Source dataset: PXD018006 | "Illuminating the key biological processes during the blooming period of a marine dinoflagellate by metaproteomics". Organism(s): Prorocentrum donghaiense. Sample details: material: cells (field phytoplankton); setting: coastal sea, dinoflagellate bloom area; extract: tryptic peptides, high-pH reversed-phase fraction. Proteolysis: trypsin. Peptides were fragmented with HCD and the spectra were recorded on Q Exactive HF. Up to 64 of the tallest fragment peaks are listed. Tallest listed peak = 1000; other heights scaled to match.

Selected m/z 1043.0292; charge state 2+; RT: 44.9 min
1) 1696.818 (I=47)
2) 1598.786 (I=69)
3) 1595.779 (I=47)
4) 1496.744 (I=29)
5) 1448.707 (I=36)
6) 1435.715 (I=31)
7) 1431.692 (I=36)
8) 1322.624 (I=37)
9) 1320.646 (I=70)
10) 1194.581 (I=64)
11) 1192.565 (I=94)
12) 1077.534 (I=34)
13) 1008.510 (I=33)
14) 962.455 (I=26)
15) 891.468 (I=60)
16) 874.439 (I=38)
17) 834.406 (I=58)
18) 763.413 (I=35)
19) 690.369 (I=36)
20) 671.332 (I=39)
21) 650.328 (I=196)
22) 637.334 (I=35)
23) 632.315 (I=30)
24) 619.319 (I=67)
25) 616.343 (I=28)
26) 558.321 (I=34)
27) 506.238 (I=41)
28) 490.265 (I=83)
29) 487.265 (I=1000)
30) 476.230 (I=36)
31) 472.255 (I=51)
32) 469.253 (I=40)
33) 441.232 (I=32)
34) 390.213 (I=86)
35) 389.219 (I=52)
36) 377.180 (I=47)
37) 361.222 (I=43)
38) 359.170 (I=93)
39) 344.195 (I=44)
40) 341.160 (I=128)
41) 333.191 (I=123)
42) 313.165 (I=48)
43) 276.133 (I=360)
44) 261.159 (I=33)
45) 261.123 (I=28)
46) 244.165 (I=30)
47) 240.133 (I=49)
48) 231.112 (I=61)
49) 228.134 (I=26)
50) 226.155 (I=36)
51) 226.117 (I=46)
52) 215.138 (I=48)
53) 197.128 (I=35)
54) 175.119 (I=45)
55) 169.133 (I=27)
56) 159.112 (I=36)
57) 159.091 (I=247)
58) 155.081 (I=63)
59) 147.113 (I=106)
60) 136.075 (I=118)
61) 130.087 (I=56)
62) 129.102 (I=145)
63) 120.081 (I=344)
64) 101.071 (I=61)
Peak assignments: 101.07 [a2], 120.08 [F immonium], 129.10 [y1-H2O], 130.09 [y1-NH3], 136.08 [Y immonium], 147.11 [y1], 155.08 [internal PG], 159.09 [W immonium], 197.13 [internal LT-H2O], 215.14 [internal LT], 261.12 [internal YP], 261.16 [internal FL], 276.13 [b3], 333.19 [y2], 341.16 [internal PGW], 359.17 [internal TFQ-H2O], 361.22 [a4], 377.18 [internal TFQ], 389.22 [b4], 390.21 [y3], 469.25 [y4-H2O], 472.26 [b5-H2O], 487.27 [y4], 490.27 [b5], 619.32 [b6-H2O], 637.33 [b6], 650.33 [y5], 763.41 [y6], 874.44 [y7-NH3], 891.47 [y7], 1008.51 [b9], 1077.53 [y9], 1192.57 [y10], 1194.58 [b11], 1320.65 [y11], 1322.62 [b12], 1431.69 [y12-NH3], 1435.72 [b13], 1448.71 [y12], 1595.78 [y13], 1598.79 [b14], 1696.82 [y14]
Suggested sequence: GAFLTFQKDADQIYPGWK (very strong)
Mass error: +3.4 ppm; Share of listed intensity explained: 84%; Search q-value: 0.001; Precursor neutral mass: 2084.044 Da; Residues whose order the peaks leave open: G1-F3, A10-D11